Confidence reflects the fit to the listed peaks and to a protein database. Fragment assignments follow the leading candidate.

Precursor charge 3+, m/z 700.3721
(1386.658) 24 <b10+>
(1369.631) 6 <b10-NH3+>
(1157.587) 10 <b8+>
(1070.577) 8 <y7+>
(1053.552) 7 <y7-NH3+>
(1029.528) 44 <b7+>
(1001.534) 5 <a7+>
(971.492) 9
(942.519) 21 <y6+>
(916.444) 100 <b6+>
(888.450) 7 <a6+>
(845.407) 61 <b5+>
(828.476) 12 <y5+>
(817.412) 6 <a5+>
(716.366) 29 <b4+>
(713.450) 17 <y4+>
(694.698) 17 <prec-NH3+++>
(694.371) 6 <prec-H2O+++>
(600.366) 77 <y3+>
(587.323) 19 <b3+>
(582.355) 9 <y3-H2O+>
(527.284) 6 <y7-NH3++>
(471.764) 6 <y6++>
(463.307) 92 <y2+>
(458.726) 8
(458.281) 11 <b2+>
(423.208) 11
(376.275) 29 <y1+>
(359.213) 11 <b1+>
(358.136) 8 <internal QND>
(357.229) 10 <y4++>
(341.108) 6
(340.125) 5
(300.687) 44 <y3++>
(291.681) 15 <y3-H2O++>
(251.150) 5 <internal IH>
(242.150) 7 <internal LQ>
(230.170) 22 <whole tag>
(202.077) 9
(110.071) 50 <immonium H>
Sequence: (tmt)-EVEEEALQNDIHSK(tmt)
Assignment confidence: very strong, 99%
Not ruled out: none
PTMs: a TMT 6/10/11-plex tag on the N-terminus and a TMT 6/10/11-plex tag on K14; Elemental formula: C84[13C]8H149N21[15N]2O32; Monoisotopic mass: 2098.0948 Da; Precursor mass error: -0.2 ppm; Matched intensity: 94%; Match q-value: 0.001; Source protein: ABC-F family ATP-binding cassette domain-containing protein (EU348_16890, A0A411DR09); Observed mass: 2098.094 Da

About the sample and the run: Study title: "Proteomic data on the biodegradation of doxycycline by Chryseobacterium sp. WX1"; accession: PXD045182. Sample: Chryseobacterium sp. P567. Proteins were cut into peptides with trypsin. Measured on Orbitrap Exploris 480 (HCD).